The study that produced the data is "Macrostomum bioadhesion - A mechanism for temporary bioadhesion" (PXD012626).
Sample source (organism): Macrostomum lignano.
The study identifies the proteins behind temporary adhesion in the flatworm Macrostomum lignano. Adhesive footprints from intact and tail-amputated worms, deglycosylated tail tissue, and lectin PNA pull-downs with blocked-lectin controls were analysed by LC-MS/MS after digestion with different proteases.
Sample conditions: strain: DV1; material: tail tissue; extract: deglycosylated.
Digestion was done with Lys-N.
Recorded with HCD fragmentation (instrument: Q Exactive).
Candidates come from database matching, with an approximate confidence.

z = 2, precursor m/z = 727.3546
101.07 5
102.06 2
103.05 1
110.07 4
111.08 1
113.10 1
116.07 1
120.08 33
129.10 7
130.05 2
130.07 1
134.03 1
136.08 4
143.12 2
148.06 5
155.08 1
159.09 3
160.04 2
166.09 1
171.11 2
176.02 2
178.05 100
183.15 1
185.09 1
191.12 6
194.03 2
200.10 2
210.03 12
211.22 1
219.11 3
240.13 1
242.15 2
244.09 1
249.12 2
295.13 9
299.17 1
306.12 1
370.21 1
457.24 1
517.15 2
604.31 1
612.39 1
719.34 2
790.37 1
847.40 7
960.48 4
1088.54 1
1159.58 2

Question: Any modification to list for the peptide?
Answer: No, none to report.

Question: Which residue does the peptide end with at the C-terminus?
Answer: It is glutamate (E).

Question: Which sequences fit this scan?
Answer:
#1 KQEAFDAGLQAFE (0.99)

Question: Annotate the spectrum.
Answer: 101.07 [imm Q], 102.06 [imm E], 120.08 [imm F], 130.05 [y1-H2O], 148.06 [y1], 240.13 [b2-NH3], 242.15 [internal AGL], 244.09 [internal DAG], 295.13 [y2], 299.17 [internal GLQ], 370.21 [internal AGLQ], 457.24 [b4], 604.31 [b5], 719.34 [b6], 790.37 [b7], 847.40 [b8], 960.48 [b9], 1088.54 [b10], 1159.58 [b11]